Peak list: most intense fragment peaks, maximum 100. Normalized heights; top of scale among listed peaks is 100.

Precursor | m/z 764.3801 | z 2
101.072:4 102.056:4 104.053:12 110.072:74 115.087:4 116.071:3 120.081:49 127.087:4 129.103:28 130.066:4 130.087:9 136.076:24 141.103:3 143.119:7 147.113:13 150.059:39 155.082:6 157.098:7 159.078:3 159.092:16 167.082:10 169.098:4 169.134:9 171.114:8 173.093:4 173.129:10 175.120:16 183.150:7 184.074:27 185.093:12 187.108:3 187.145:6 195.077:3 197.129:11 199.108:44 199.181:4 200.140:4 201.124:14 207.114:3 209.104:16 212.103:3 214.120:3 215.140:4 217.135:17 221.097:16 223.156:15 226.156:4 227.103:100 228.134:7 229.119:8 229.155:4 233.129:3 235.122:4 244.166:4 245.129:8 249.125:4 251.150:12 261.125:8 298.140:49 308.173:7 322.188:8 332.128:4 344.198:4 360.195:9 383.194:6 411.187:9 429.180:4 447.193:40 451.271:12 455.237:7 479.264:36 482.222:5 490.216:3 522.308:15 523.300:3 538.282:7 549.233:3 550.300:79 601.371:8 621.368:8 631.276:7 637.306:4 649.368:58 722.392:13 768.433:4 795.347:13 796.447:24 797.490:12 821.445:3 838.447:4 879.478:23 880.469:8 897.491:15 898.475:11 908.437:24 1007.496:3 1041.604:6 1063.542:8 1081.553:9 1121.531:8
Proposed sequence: DLLHAVFTPSPEAM
ID confidence: almost certain
Other candidates: nothing close
Modified residues: none | Monoisotopic mass: 1526.7439 Da | Error: +1.1 ppm | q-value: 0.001 | Protein match: V-type proton ATPase subunit G (vma-10, P78713) | Position in protein: 99-112 | Organism: Neurospora crassa | Specificity: one end was not made by the enzyme
Ions assigned: 102.056 -> E immonium, 104.053 -> M immonium, 110.072 -> H immonium, 120.081 -> F immonium, 150.059 -> y_1+, 201.124 -> a_2+, 221.097 -> y_2+, 229.119 -> b_2+, 298.140 -> internal PEA, 308.173 -> internal HAV, 322.188 -> internal LHA, 332.128 -> y_3-H2O+, 383.194 -> internal TPSP, 411.187 -> internal PSPE, 429.180 -> y_4-H2O+, 447.193 -> y_4+, 451.271 -> a_4+, 479.264 -> b_4+, 522.308 -> a_5+, 550.300 -> b_5+, 631.276 -> y_6+, 649.368 -> b_6+, 796.447 -> b_7+, 879.478 -> b_8-H2O+, 897.491 -> b_8+

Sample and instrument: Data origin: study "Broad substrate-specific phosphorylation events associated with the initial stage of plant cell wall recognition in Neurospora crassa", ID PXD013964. The sample derives from Neurospora crassa. Protease: trypsin. Source instrument: Q Exactive.